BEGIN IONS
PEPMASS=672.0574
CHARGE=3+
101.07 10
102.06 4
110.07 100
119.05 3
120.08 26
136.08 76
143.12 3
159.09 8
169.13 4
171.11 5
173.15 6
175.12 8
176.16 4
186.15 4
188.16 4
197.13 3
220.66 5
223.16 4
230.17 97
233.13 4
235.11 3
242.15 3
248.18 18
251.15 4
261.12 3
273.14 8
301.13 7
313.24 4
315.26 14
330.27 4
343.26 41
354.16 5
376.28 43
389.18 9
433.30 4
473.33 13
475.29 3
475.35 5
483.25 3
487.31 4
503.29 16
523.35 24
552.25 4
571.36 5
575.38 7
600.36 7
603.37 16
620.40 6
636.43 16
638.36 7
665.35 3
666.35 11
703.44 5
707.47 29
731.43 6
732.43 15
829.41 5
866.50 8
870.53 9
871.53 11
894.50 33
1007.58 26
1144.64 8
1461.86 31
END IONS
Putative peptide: (+229.16)-LPYQYLHYALFK(+229.16), very strong, 99%
PTMs: a TMT 6/10/11-plex tag on the N-terminus and a TMT 6/10/11-plex tag on K12
Elemental formula: C95[13C]8H150N18[15N]2O21
Calculated monoisotopic mass: 2013.1494 Da
Precursor mass error: +0.5 ppm
Matched intensity: 73%
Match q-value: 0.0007
Organism: Homo sapiens
Precursor neutral mass: 2013.150 Da
Order not fixed by the main ion series: P2-Y3
Interpreted peaks: 101.07 immonium Q, 110.07 immonium H, 120.08 immonium F, 136.08 immonium Y, 223.16 LH-CO internal, 230.17 intact tag, 233.13 PY-CO internal, 235.11 YA internal, 251.15 LH internal, 261.12 PY internal, 273.14 HY-CO internal, 301.13 HY internal, 315.26 a1, 343.26 b1, 376.28 y1, 389.18 PYQ internal, 523.35 y2, 552.25 PYQY internal, 575.38 a3, 603.37 b3, 636.43 y3, 703.44 a4, 707.47 y4, 731.43 b4, 866.50 a5, 870.53 y5, 894.50 b5, 1007.58 b6, 1144.64 b7

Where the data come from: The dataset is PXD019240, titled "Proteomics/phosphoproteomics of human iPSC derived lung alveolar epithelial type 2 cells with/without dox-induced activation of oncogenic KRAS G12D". In terms of species, the sample is from Homo sapiens. The peptides result from digestion with trypsin. Tandem mass spectra were obtained on Q Exactive HF-X. Fragment peaks have been charge-reduced to 1+ wherever their charge could be determined.